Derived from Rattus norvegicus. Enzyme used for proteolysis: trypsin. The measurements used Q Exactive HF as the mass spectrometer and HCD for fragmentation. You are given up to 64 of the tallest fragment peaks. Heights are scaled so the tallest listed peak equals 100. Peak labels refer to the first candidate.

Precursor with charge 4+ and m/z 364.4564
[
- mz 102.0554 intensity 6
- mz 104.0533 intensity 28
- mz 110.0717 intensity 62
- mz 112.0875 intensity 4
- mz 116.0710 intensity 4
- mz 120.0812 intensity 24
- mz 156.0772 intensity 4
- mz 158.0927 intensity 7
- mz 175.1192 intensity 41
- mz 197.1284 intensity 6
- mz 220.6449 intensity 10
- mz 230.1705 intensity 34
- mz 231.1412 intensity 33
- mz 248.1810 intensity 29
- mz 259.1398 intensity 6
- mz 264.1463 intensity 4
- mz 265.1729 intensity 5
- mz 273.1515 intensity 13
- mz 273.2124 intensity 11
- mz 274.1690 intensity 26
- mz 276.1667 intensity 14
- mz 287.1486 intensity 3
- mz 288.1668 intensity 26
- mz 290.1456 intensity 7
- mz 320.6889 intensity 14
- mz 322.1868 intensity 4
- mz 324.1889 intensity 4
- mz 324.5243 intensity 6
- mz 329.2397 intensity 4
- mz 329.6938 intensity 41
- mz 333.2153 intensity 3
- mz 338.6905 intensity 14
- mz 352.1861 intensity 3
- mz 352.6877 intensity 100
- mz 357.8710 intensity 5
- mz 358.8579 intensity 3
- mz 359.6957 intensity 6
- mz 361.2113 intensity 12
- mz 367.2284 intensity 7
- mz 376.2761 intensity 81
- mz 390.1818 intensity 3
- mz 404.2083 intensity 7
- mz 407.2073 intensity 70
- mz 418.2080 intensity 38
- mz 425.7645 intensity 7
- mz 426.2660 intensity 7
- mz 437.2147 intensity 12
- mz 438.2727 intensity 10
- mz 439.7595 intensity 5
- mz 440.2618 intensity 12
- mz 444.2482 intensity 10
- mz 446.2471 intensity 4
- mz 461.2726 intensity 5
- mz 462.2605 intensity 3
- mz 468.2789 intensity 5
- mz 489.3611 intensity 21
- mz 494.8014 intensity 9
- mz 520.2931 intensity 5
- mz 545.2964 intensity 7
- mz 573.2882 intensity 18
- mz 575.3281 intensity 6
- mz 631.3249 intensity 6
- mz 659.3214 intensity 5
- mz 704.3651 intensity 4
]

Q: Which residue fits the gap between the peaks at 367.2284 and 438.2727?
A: The distance between the peaks is 71.0443, which fits the residue mass of alanine (A), 71.0371.

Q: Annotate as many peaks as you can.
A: y1 376.2761, y2 489.3611, b1 367.2284, b2 438.2727, b3 575.3281, b3^2 288.1668, b4 704.3651, b4^2 352.6877, b5^2 418.2080, imm E 102.0554, imm M 104.0533, imm H 110.0717, whole tag 230.1705

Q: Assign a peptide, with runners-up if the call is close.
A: (+229.16)-HAHEMMLK(+229.16)
Reliability: 99%
Competing matches: nothing close

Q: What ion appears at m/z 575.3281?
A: m/z 575.3281 is labelled b3, which refers to the first 3 residues (HAH), charge 1+.

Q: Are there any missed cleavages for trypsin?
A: Zero missed sites.